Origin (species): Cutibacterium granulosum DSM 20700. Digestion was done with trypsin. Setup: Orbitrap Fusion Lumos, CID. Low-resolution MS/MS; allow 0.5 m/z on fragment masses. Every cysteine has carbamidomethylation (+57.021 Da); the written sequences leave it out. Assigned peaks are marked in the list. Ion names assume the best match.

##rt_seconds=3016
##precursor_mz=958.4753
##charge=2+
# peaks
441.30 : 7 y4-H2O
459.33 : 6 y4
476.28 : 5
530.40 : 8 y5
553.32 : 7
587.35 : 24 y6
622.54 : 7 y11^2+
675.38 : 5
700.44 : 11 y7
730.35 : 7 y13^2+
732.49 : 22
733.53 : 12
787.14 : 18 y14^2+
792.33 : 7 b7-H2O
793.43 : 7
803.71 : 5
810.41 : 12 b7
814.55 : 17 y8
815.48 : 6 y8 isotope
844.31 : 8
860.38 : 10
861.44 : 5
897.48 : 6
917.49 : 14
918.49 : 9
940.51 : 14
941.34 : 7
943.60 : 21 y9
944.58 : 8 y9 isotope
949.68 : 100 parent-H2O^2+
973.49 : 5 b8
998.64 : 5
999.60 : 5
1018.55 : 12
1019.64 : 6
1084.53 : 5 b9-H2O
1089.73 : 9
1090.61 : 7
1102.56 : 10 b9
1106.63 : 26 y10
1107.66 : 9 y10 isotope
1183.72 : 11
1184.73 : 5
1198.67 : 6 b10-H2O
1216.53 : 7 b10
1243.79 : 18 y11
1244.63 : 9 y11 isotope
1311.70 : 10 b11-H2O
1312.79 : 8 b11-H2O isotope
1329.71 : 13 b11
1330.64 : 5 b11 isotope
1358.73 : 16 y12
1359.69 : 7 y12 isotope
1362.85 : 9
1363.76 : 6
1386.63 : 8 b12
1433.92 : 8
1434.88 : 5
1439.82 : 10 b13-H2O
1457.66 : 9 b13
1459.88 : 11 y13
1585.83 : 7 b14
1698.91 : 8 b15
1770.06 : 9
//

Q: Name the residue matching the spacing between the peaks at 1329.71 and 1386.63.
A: The separation is 56.92, consistent with glycine (G) at residue mass 57.02.

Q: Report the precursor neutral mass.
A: First m/z − 1.00728, then × 2: 1914.936 Da.

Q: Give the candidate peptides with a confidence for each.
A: EVDLTDHYENLGAQLAK
Posterior probability: 99%
Alternatives: none in contention

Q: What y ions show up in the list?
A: y4, y5, y6, y7, y8, y9, y10, y11, y12, y13 and y14.

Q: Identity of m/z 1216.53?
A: It is b10 at m/z 1216.53: the first 10 residues (EVDLTDHYEN), charge 1+.